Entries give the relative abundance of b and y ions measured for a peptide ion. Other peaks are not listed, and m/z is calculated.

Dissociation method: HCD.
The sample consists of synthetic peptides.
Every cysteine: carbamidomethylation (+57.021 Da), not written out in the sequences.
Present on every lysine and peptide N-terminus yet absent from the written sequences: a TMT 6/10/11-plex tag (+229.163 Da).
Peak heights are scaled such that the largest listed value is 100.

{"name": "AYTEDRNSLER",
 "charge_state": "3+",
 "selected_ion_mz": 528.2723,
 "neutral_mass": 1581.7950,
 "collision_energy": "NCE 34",
 "data": [[175.119, 40, "y1"], [301.207, 5, "b1"], [304.162, 4, "y2"], [387.714, 53, "y6 2+"], [417.246, 4, "y3"], [445.228, 100, "y7 2+"], [464.271, 8, "b2"], [483.248, 9, "b6 2+"], [504.278, 10, "y4"], [509.749, 2, "y8 2+"], [540.270, 6, "b7 2+"], [560.273, 2, "y9 2+"], [565.318, 11, "b3"], [583.786, 11, "b8 2+"], [618.321, 12, "y5"], [640.328, 16, "b9 2+"], [641.805, 5, "y10 2+"], [694.361, 35, "b4"], [704.849, 55, "b10 2+"], [809.388, 15, "b5"]]}

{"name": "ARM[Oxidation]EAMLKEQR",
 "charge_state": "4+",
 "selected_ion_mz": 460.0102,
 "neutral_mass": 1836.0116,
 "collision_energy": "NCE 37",
 "data": [[175.119, 47, "y1"], [229.158, 27, "b2 2+"], [301.207, 9, "b1"], [303.178, 100, "y2"], [367.197, 3, "b4 2+"], [395.243, 16, "y4 2+"], [402.715, 3, "b5 2+"], [432.220, 8, "y3"], [451.785, 34, "y5 2+"], [457.308, 1, "b2"], [468.236, 3, "b6 2+"], [469.273, 3, "b8 3+"], [512.288, 9, "b9 3+"], [517.305, 44, "y6 2+"], [552.823, 59, "y7 2+"], [554.974, 5, "b10 3+"], [617.345, 26, "y8 2+"], [690.862, 2, "y9 2+"], [733.386, 2, "b4"]]}

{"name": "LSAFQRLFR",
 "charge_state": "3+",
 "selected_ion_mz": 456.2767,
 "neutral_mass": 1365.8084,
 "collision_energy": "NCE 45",
 "data": [[175.119, 69, "y1"], [296.190, 1, "y4 2+"], [322.187, 23, "y2"], [343.254, 48, "b1"], [360.219, 2, "y5 2+"], [430.286, 100, "b2"], [433.753, 1, "y6 2+"], [435.271, 26, "y3"], [466.779, 7, "b6 2+"], [469.272, 2, "y7 2+"], [501.323, 59, "b3"], [512.788, 6, "y8 2+"], [648.392, 12, "b4"], [776.450, 5, "b5"], [1024.569, 1, "y8"]]}

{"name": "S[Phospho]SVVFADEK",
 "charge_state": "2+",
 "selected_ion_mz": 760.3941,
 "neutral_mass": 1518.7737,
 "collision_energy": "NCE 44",
 "data": [[376.276, 87, "y1"], [397.169, 22, "b1"], [484.201, 6, "b2"], [505.318, 100, "y2"], [583.269, 9, "b3"], [620.345, 29, "y3"], [682.337, 7, "b4"], [691.382, 29, "y4"], [838.451, 26, "y5"], [937.519, 13, "y6"], [1036.588, 3, "y7"]]}

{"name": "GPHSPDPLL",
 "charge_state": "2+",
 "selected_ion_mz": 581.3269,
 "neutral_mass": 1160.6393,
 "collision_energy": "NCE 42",
 "data": [[132.102, 2, "y1"], [245.186, 14, "y2"], [287.192, 29, "b1"], [304.671, 78, "b4 2+"], [342.239, 18, "y3"], [353.198, 9, "b5 2+"], [384.244, 22, "b2"], [410.711, 100, "b6 2+"], [457.266, 2, "y4"], [459.238, 9, "b7 2+"], [515.780, 1, "b8 2+"], [521.303, 62, "b3"], [608.335, 47, "b4"], [705.388, 1, "b5"], [820.415, 39, "b6"]]}